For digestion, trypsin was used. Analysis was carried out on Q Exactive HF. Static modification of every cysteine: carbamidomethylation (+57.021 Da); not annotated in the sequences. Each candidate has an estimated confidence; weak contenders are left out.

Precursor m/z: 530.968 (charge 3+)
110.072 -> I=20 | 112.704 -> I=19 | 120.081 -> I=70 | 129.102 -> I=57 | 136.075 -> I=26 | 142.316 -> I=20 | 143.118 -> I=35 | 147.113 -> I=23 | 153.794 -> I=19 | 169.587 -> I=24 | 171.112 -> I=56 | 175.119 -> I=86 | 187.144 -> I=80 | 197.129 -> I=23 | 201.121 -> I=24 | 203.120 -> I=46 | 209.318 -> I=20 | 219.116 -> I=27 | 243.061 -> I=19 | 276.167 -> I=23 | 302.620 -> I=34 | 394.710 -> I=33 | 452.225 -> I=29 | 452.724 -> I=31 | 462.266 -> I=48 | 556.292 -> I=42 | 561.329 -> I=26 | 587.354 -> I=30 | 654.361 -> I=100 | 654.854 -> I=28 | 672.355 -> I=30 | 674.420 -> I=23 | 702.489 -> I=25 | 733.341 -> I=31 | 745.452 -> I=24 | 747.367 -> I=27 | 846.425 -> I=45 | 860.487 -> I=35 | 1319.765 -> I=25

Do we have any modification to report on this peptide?
The answer is no.

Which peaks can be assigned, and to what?
175.119 (y1 +R) | 276.167 (y2 +T) | 462.266 (y4 +SV) | 561.329 (y5 +V) | 674.420 (y6 +L) | 745.452 (y7 +A) | 860.487 (y8 +D) | 556.292 (y10^2 +NH) | 654.361 (y12^2 +PV) | 171.112 (b2 +LG) | 143.118 (a2) | 110.072 (H immonium)

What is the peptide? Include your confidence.
LGLPVNHDALVSVTR
P(correct): 0.99

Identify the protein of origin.
Alpha-1,3-glucosyltransferase (ASPBRDRAFT_187274, A0A1L9U6L0), residues 286 to 300.

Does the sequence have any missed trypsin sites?
No site was missed.

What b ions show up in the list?
b2.